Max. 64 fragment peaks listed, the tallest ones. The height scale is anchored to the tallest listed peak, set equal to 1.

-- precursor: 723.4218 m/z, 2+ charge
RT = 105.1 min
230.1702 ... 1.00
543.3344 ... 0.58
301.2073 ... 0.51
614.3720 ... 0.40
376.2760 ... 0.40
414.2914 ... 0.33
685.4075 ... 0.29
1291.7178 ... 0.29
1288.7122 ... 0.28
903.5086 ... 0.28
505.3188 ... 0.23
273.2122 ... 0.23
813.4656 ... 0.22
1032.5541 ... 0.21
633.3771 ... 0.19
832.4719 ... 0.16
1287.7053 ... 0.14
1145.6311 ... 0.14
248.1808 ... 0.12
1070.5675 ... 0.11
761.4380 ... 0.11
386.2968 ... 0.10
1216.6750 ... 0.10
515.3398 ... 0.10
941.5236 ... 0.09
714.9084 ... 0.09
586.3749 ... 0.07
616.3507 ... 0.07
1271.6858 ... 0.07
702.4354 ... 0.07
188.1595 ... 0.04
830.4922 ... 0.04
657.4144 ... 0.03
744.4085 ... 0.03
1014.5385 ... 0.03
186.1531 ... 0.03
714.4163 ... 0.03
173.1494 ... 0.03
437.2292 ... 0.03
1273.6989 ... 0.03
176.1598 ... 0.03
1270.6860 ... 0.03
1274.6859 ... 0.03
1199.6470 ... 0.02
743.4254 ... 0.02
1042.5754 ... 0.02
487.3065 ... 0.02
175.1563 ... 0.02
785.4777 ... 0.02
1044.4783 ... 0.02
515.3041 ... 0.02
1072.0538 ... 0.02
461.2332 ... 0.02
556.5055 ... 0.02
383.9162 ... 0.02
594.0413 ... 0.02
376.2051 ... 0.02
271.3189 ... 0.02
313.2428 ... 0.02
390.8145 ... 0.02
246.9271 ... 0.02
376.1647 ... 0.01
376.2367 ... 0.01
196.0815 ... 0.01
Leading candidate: (+229.16)-ALEAAQQEK(+229.16)
Assignment confidence: very high
Calculated monoisotopic mass: 1444.8291 Da
Error: -0.1 ppm
Share of listed intensity explained: 79%
Source protein: TBC1 domain family member 2A (TBC1D2, Q9BYX2)
Location: 335-343
Organism: Homo sapiens
Measured neutral mass: 1444.829 Da
Explained peaks: 376.2760 is y1+, 505.3188 is y2+, 633.3771 is y3+, 761.4380 is y4+, 832.4719 is y5+, 903.5086 is y6+, 1032.5541 is y7+, 1145.6311 is y8+, 301.2073 is b1+, 414.2914 is b2+, 543.3344 is b3+, 614.3720 is b4+, 685.4075 is b5+, 813.4656 is b6+, 941.5236 is b7+, 1070.5675 is b8+, 487.3065 is y2-H2O+, 616.3507 is y3-NH3+, 743.4254 is y4-H2O+, 744.4085 is y4-NH3+, 1014.5385 is y7-H2O+, 273.2122 is a1+, 386.2968 is a2+, 515.3398 is a3+, 586.3749 is a4+, 657.4144 is a5+, 1042.5754 is a8+, 714.4163 is precursor-H2O++, 714.9084 is precursor-NH3++, 230.1702 is tag ion

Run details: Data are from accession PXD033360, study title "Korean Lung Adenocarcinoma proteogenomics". Species sampled: Homo sapiens. The sample: material: lung tissue; clinical group: never-smoker lung adenocarcinoma without EGFR or ALK alteration; extract: tryptic peptides, high-pH reversed-phase fraction, global proteome; fraction: 8. The proteins were cleaved with trypsin. The peptide ions were fragmented by HCD; the mass spectrometer was Q Exactive.